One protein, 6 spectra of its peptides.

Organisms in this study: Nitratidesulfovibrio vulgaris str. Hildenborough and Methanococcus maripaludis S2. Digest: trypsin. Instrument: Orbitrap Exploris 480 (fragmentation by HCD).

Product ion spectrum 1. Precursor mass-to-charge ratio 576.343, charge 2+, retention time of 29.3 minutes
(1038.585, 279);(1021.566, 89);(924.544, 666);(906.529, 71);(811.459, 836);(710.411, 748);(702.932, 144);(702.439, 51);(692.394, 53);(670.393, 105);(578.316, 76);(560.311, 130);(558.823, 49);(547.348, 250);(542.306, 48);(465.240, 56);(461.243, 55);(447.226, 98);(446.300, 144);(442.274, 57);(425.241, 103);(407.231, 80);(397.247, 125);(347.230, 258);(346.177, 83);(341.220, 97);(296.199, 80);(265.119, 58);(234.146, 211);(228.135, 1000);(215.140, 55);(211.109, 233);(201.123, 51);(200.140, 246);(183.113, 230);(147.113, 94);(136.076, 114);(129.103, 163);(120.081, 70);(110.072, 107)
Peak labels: 129.103: y1-H2O, 136.076: imm Y, 147.113: y1, 183.113: internal TV-H2O, 200.140: a2, 201.123: internal TV, 211.109: b2-NH3, 215.140: internal LT, 228.135: b2, 234.146: y2, 265.119: internal TY, 341.220: b3, 347.230: y3, 425.241: b4-NH3, 446.300: y4, 465.240: internal TYTV, 547.348: y5, 692.394: y6-H2O, 710.411: y6, 811.459: y7, 906.529: y8-H2O, 924.544: y8, 1021.566: y9-NH3, 1038.585: y9
Candidates, best first:
1. LNLTYTVLSK, probability 99%

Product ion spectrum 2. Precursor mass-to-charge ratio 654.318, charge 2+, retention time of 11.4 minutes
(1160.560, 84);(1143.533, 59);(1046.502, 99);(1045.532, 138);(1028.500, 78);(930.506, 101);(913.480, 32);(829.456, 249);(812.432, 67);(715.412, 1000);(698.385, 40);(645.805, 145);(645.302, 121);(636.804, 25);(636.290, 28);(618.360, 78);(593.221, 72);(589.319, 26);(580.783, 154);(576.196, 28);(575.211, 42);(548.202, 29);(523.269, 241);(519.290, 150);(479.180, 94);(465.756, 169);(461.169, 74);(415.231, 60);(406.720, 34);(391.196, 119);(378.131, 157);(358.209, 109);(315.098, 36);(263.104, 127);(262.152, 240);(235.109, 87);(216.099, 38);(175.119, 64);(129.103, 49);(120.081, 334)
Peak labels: 120.081: imm F, 175.119: y1, 216.099: internal TN, 235.109: a2, 262.152: y2, 263.104: b2, 358.209: y6++, 378.131: b3, 391.196: y3, 406.720: y7-NH3++, 415.231: y7++, 461.169: b4-H2O, 465.756: y8++, 479.180: b4, 519.290: y4, 523.269: y9++, 575.211: b5-H2O, 576.196: b5-NH3, 580.783: y10++, 593.221: b5, 618.360: y5, 645.805: precursor-NH3++, 698.385: y6-NH3, 715.412: y6, 812.432: y7-NH3, 829.456: y7, 913.480: y8-NH3, 930.506: y8, 1028.500: y9-NH3, 1045.532: y9, 1143.533: y10-NH3, 1160.560: y10
Candidates, best first:
1. FDDTNPVKESR, probability 99%

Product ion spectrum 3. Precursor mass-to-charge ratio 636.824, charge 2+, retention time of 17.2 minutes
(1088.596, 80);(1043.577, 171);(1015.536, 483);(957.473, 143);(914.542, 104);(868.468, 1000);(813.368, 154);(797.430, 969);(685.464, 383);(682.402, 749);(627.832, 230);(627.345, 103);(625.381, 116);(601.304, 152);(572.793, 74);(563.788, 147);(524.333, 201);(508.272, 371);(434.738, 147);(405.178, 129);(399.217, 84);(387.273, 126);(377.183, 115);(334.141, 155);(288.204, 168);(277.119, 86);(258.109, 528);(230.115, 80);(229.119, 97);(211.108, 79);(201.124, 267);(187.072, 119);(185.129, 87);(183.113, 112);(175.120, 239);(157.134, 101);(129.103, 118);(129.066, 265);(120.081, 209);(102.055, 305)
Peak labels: 102.055: imm E, 120.081: imm F, 129.066: b2, 175.120: y1, 187.072: internal GE, 230.115: a3, 258.109: b3, 277.119: internal EF, 288.204: y2, 334.141: internal GEF, 377.183: a4, 387.273: y3, 399.217: y7++, 405.178: b4, 434.738: y8++, 508.272: y9++, 524.333: y4, 563.788: y10-H2O++, 572.793: y10++, 601.304: y11++, 625.381: y5, 682.402: y6, 797.430: y7, 868.468: y8, 1015.536: y9
Candidates, best first:
1. AGEFADGTHVLR, probability 99%

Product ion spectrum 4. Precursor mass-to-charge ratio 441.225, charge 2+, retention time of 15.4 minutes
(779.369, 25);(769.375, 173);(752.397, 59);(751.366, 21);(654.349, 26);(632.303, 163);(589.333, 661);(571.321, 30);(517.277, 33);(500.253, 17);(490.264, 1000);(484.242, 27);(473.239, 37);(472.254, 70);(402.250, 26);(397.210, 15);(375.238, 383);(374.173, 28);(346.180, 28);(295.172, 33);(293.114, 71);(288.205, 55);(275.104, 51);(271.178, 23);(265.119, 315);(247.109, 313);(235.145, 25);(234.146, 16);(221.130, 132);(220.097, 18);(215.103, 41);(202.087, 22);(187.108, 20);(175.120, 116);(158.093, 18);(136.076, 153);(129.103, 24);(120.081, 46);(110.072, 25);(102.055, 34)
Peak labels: 102.055: a1, 136.076: imm Y, 158.093: y1-NH3, 175.120: y1, 187.108: internal VD-CO, 215.103: internal VD, 265.119: a2, 271.178: y2-NH3, 275.104: b2-H2O, 288.205: y2, 293.114: b2, 295.172: y5++, 374.173: b3-H2O, 375.238: y3, 472.254: y4-H2O, 473.239: y4-NH3, 490.264: y4, 571.321: y5-H2O, 589.333: y5, 752.397: y6
Candidates, best first:
1. EYVDSIR, probability 99%

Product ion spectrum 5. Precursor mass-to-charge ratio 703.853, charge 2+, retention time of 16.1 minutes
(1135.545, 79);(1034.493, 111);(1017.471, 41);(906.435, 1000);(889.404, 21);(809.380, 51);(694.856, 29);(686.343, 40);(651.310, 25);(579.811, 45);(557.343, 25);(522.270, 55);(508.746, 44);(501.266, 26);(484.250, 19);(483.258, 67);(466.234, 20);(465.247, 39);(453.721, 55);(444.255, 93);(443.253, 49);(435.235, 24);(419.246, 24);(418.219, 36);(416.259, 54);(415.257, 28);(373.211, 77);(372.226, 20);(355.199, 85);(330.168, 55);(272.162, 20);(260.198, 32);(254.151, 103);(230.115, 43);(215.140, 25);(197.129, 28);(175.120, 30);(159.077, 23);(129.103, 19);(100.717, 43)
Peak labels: 159.077: b2, 175.120: y1, 197.129: internal TL-H2O, 215.140: internal TL, 230.115: internal TQ, 254.151: b3-H2O, 272.162: b3, 355.199: b4-H2O, 373.211: b4, 435.235: y3, 453.721: y8++, 483.258: b5-H2O, 501.266: b5, 508.746: y9-H2O++, 522.270: y4, 651.310: y5, 809.380: y7, 889.404: y8-NH3, 906.435: y8, 1017.471: y9-NH3, 1034.493: y9, 1135.545: y10
Candidates, best first:
1. GTLTQPGTESPYR, probability 99%

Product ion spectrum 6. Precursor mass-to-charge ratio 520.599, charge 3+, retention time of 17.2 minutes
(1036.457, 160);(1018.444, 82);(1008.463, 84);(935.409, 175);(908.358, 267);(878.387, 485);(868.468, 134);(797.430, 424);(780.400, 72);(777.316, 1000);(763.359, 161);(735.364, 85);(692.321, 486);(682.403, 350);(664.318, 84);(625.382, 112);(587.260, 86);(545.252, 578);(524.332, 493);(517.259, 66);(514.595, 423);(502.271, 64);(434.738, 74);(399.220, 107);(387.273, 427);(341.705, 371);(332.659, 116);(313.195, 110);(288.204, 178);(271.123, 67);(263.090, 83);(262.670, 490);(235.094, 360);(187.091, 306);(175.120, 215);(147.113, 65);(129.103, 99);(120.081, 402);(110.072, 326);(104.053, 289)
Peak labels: 104.053: imm M, 110.072: imm H, 120.081: imm F, 175.120: y1, 262.670: y4++, 271.123: b2-NH3, 288.204: y2, 313.195: y5++, 341.705: y6++, 387.273: y3, 399.220: y7++, 434.738: y8++, 514.595: precursor-H2O+++, 517.259: a5, 524.332: y4, 545.252: b5, 587.260: b11++, 625.382: y5, 682.403: y6, 692.321: b6, 735.364: a7, 763.359: b7, 780.400: y7-NH3, 797.430: y7, 868.468: y8, 878.387: b8, 935.409: b9, 1008.463: a10, 1018.444: b10-H2O, 1036.457: b10
Candidates, best first:
1. MRAGEFADGTHVLR, probability 99%

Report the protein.
Glutamine--tRNA ligase (glnS, Q727A5, Nitratidesulfovibrio vulgaris).

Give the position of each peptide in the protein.
FDDTNPVKESR (77-87), EYVDSIR (88-94), GTLTQPGTESPYR (146-158), MRAGEFADGTHVLR (172-185), AGEFADGTHVLR (174-185), LNLTYTVLSK (272-281).

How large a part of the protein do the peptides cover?
They account for 55 of the protein's 570 residues (10%).